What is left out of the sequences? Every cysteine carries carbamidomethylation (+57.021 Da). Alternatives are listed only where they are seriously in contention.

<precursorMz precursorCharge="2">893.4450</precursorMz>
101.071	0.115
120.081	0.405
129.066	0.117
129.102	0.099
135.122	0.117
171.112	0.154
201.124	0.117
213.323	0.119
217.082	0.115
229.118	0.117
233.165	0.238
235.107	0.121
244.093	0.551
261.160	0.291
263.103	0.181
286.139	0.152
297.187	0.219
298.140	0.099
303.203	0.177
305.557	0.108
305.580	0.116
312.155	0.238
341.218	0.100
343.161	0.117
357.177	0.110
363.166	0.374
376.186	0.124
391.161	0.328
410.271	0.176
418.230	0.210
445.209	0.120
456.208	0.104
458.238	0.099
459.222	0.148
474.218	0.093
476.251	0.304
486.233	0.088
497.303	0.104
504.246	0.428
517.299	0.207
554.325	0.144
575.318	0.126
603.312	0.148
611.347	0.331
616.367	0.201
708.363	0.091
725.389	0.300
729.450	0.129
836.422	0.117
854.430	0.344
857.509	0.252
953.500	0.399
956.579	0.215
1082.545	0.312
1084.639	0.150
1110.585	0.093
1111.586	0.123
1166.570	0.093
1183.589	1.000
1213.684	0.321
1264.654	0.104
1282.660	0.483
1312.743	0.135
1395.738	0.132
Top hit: GADFLVTEVENGGSLGSK(+6.02)
Est. probability: 0.90
Chemical formula: C70[13C]6H122N20O29
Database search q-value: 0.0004
Order taken from the database: G1-A2, G16-K18
Peaks accounted for:
101.071	0.115 a2
120.081	0.405 immonium F
129.066	0.117 b2
129.102	0.099 none
135.122	0.117 y1-H2O
171.112	0.154 int(LG)
201.124	0.117 int(VT)
213.323	0.119 none
217.082	0.115 none
229.118	0.117 int(EV)
233.165	0.238 int(FL-CO)
235.107	0.121 int(DF-CO)
244.093	0.551 b3
261.160	0.291 int(FL)
263.103	0.181 int(DF)
286.139	0.152 none
297.187	0.219 y3
298.140	0.099 none
303.203	0.177 none
305.557	0.108 none
305.580	0.116 none
312.155	0.238 none
341.218	0.100 none
343.161	0.117 int(VEN)
357.177	0.110 none
363.166	0.374 a4
376.186	0.124 int(DFL)
391.161	0.328 b4
410.271	0.176 y4
418.230	0.210 none
445.209	0.120 none
456.208	0.104 none
458.238	0.099 none
459.222	0.148 none
474.218	0.093 none
476.251	0.304 a5
486.233	0.088 b5-H2O
497.303	0.104 y5
504.246	0.428 b5
517.299	0.207 none
554.325	0.144 y6
575.318	0.126 a6
603.312	0.148 b6
611.347	0.331 y7
616.367	0.201 none
708.363	0.091 y8-NH3
725.389	0.300 y8
729.450	0.129 none
836.422	0.117 y9-H2O
854.430	0.344 y9
857.509	0.252 none
953.500	0.399 y10
956.579	0.215 none
1082.545	0.312 y11
1084.639	0.150 none
1110.585	0.093 none
1111.586	0.123 none
1166.570	0.093 y12-NH3
1183.589	1.000 y12
1213.684	0.321 none
1264.654	0.104 y13-H2O
1282.660	0.483 y13
1312.743	0.135 none
1395.738	0.132 y14

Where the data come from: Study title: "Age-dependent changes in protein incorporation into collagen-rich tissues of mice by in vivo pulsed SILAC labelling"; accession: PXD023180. The sample comes from Mus musculus. Male mice were fed a heavy-lysine SILAC diet for 3-week pulses at different ages (weaning to 7 weeks, with or without a 3-week light chase; 12–15 weeks; 42–45 weeks). The study measured new protein incorporation into cartilage, bone, skin and plasma to follow proteome turnover during skeletal growth and ageing. Proteins were proteolysed with trypsin. Precursor fragmentation: HCD.